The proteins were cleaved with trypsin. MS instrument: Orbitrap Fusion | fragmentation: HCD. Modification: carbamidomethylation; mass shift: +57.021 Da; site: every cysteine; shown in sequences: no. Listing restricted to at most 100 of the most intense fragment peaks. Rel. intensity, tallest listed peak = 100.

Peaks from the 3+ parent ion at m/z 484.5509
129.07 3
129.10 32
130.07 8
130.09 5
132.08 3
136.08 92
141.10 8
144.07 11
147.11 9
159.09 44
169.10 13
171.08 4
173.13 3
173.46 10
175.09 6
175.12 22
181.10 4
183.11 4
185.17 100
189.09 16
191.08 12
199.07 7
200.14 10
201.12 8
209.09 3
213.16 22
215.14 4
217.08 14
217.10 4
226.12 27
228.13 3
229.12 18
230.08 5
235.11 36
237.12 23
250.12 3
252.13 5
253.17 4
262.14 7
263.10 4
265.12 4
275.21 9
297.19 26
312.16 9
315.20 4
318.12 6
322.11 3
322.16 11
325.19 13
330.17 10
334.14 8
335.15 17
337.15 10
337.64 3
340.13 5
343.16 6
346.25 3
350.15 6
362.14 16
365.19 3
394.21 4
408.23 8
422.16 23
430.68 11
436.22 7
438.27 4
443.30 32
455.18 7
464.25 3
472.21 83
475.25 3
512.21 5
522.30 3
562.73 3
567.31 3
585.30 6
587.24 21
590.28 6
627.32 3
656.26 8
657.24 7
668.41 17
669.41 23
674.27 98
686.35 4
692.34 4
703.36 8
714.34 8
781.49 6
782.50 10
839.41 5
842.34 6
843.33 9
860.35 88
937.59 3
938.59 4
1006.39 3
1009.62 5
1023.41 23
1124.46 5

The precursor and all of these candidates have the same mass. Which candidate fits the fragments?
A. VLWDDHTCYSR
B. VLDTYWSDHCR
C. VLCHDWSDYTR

Selected: B, VLDTYWSDHCR. Tally of matched b and y ions: 2 for A, 13 for B and 2 for C.

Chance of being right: 99%
Fragment assignments:
mz,ion
175.12,y1
335.15,y2
472.21,y3
587.24,y4
674.27,y5
337.64,y5^2
860.35,y6
430.68,y6^2
1023.41,y7
512.21,y7^2
1124.46,y8
562.73,y8^2
213.16,b2
318.12,y2-NH3
455.18,y3-NH3
656.26,y5-H2O
657.24,y5-NH3
842.34,y6-H2O
843.33,y6-NH3
422.16,y6-NH3^2
1006.39,y7-NH3
185.17,a2
189.09,int DT-CO
199.07,int DT-H2O
201.12,int LD-CO
217.08,int DT
229.12,int LD
237.12,int TY-CO
265.12,int TY
312.16,int LDT-H2O
322.11,int SDH-H2O
322.16,int YW-CO
330.17,int LDT
340.13,int SDH
350.15,int YW
136.08,imm Y
159.09,imm W
Likely interfering peptide: VIEPAGVLPQPAKK [z=3] - y1 147.11, y2 275.21, y3 346.25, y4 443.30, b6 567.31, y6 668.41, y7 781.49, y9 937.59